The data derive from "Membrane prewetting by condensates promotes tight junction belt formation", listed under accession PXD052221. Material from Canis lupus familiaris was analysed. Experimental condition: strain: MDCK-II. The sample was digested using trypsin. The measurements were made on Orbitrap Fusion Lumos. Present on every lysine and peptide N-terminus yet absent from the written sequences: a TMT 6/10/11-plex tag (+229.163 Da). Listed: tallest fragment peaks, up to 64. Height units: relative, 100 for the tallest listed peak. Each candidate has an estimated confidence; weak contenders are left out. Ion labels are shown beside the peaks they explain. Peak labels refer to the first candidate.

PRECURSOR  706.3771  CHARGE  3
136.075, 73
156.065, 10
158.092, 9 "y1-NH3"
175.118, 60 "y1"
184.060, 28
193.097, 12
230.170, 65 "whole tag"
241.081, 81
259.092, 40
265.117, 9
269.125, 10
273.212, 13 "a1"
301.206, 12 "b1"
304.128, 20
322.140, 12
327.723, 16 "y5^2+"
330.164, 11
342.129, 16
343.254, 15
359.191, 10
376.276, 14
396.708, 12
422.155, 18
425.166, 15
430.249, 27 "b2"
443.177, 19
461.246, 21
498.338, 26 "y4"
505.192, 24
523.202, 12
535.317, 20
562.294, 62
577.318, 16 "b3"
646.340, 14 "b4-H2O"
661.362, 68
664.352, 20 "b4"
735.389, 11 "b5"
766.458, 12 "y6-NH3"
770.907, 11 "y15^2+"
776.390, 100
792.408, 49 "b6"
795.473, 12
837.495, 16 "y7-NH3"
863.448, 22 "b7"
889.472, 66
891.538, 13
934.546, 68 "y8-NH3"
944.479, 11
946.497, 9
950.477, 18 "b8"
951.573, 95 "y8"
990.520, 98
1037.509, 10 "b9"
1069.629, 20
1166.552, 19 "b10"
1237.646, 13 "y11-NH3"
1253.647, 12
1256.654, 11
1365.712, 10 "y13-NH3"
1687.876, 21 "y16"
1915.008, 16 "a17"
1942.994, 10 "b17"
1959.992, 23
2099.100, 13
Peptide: AEFSAGASSEPAERPLLR - secure, 99%
Molecular formula: C89[13C]4H150N25[15N]O30; Calculated monoisotopic mass: 2116.1116 Da; Error: -1.0 ppm; Matched intensity: 40%; Backbone bonds with an ion: 13 of 17; Measured neutral mass: 2116.109 Da